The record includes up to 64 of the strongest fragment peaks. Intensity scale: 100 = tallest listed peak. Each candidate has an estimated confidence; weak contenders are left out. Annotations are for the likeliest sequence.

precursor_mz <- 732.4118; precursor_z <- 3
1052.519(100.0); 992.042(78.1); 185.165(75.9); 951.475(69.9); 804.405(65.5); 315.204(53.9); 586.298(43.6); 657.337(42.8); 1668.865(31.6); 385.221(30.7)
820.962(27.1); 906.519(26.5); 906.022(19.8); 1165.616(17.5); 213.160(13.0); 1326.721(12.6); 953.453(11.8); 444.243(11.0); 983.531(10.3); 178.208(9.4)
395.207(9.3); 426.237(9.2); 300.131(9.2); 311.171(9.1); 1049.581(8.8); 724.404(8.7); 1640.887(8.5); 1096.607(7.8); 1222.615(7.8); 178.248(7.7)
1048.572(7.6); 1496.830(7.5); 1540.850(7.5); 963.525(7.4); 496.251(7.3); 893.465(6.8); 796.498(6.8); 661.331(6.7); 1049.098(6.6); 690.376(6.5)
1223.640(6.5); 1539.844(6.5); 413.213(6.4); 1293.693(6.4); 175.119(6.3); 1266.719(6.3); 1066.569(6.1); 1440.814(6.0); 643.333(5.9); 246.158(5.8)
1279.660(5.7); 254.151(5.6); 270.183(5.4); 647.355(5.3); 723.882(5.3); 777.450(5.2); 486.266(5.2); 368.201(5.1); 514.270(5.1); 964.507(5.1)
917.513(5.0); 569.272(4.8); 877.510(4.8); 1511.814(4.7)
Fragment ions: {"y3 +PAK": 315.204, "y4 +E": 444.243, "y6 +FV": 690.376, "y8 +VQ": 917.513, "y14++": 777.450, "y15 +S": 1640.887, "y15++": 820.962, "y16++ +I": 877.510, "y17++ +G": 906.022, "y18++ +D": 963.525, "y19++ +G": 992.042, "y20++ +I": 1048.572, "b2 +VI": 213.160, "b3 +G": 270.183, "b10": 983.531, "y4-H2O": 426.237, "a2": 185.165, "y17++ isotope": 906.519}
Peptide call: VIGDGISANRPVVVQFVEPAK
Probability: 0.99
PTMs: none | Formula: C99H163N27O29 | Calculated monoisotopic mass: 2194.2110 Da | Error: +1.2 ppm | Explained intensity: 36% | Cleavages seen: 12 of 20 | Neutral mass: 2194.214 Da | Residues whose order the peaks leave open: A8-R10, P11-V13, V14-Q15, F16-V17, P19-K21

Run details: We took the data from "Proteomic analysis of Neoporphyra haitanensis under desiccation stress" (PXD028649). The biological material was derived from Pyropia haitanensis. Conditions of this sample: material: thalli; treatment: desiccation to 5% relative water content. The digestion used trypsin. Which instrument and fragmentation? Orbitrap Fusion Lumos and HCD.